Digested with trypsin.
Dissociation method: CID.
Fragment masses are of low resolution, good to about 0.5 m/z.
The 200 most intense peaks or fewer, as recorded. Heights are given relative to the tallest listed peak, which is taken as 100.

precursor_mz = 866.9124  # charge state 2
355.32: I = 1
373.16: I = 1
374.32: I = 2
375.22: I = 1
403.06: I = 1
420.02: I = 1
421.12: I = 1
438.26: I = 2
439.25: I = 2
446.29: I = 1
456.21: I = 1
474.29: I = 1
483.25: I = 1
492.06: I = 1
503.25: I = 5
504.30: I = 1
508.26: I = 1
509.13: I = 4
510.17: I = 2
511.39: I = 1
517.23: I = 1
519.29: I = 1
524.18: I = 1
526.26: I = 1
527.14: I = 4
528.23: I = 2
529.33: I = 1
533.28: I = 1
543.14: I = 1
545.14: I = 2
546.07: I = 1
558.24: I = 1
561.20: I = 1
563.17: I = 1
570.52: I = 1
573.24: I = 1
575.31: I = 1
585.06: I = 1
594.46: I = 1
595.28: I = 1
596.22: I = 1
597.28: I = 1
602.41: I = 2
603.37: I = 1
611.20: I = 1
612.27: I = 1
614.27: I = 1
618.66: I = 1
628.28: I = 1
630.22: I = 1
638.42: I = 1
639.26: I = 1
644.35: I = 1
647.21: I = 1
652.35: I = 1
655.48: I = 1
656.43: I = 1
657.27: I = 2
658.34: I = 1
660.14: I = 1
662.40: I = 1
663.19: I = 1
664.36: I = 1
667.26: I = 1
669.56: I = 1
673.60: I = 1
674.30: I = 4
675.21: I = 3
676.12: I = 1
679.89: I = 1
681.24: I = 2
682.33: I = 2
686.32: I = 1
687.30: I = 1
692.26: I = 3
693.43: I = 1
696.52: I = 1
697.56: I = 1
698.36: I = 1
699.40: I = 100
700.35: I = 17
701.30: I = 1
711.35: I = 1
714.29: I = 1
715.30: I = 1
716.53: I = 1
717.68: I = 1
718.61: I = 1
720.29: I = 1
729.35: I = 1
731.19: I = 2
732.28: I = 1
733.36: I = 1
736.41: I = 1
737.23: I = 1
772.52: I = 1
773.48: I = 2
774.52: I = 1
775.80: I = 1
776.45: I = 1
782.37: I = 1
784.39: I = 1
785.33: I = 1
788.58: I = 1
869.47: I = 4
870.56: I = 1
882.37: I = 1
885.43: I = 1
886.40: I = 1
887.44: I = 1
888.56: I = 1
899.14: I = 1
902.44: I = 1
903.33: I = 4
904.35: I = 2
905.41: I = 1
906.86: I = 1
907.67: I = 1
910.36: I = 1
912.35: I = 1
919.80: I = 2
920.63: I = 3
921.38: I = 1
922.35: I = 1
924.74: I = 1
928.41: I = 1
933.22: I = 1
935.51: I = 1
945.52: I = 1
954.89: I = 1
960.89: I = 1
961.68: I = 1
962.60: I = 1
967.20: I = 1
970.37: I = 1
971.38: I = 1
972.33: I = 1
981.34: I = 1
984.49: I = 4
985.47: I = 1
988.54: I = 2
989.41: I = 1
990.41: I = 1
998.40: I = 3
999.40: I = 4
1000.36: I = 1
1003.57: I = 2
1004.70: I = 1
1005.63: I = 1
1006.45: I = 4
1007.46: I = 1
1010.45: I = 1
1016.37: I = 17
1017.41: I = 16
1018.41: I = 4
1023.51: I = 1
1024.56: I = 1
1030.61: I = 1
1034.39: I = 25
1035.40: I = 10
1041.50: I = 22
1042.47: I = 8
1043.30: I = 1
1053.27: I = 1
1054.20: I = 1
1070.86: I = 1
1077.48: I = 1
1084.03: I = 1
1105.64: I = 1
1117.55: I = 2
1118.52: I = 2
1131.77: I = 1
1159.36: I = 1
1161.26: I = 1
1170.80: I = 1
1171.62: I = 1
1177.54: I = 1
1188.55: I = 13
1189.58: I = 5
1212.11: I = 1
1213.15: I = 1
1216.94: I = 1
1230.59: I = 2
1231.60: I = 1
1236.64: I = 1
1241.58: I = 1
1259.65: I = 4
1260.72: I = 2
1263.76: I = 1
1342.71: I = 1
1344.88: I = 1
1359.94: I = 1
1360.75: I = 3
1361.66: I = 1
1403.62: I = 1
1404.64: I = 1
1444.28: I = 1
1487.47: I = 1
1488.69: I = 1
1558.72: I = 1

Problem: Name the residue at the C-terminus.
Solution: R, that is, arginine.

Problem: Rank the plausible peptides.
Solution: ENETAFGDGIPVEQAR (almost certain)

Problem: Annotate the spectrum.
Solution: 374.32 y3, 375.22 y3+i, 503.25 y4, 504.30 y4+i, 527.14 b5-H2O, 528.23 b5-H2O+i, 545.14 b5, 546.07 b5+i, 674.30 b6-H2O, 692.26 b6, 693.43 b6+i, 699.40 y6, 700.35 y6+i, 869.47 y8, 870.56 y8+i, 903.33 b9-H2O, 984.49 y9, 985.47 y9+i, 1006.45 a10, 1016.37 b10-H2O, 1034.39 b10, 1035.40 b10+i, 1041.50 y10, 1042.47 y10+i, 1188.55 y11, 1189.58 y11+i, 1230.59 b12, 1231.60 b12+i, 1259.65 y12, 1260.72 y12+i, 1360.75 y13, 1361.66 y13+i

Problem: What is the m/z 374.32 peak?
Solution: The annotation at m/z 374.32 is y3, which stands for the last 3 residues (QAR), charge 1+.

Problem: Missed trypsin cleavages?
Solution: It has none.

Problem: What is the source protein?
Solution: Putative hemagglutinin/hemolysin-related protein (Bd0209, Q6MR86, Bdellovibrio bacteriovorus), residues 945 to 960.

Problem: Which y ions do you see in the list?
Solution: y3, y4, y6, y8, y9, y10, y11, y12 and y13.